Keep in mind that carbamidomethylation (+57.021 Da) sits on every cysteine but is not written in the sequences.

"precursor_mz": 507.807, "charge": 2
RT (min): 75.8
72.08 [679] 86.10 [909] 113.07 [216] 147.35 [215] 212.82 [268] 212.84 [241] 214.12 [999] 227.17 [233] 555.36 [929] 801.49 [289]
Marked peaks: 555.36 = y5, 801.49 = y7 +FV, 214.12 = b2 +VN, 72.08 = immonium V, 86.10 = immonium L/I
Top hit: VNFVLVAPR (prob. 90%)
Modifications: none; Calculated monoisotopic mass: 1013.6022 Da; Share of listed intensity explained: 76%; Backbone bonds with an ion: 2 of 8; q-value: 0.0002; Protein: Prephenate dehydratase (pheA, A0ACD4B4W1); Position in protein: 88-96; Neutral mass: 1013.599 Da; Residues whose order the peaks leave open: V1-N2, F3-V4, L5-R9

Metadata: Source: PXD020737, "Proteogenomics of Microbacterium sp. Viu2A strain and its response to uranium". Species sampled: Microbacterium sp. Recorded for this sample: strain: Viu2A. Digestion of the proteins employed trypsin. Tandem mass spectra were obtained on Q Exactive HF.